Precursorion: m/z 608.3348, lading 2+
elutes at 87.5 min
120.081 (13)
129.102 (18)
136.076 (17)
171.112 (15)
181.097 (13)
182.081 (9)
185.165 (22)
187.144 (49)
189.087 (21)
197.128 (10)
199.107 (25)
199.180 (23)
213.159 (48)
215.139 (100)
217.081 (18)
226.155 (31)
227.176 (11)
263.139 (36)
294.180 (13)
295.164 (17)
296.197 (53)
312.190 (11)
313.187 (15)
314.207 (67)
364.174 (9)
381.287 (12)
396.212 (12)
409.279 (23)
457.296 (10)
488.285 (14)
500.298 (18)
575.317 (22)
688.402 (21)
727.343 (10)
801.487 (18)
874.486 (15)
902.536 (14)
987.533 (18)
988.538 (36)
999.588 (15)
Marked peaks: 874.486 [y8+]; 129.102 [y1-H2O+]
Best candidate: ANGVDLVTALDK (prob. 0.60); or something unlisted (prob. 0.40)
Measured neutral mass: 1214.655 Da

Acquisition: Proteins were subjected to digestion with trypsin. Fragmentation was done with HCD.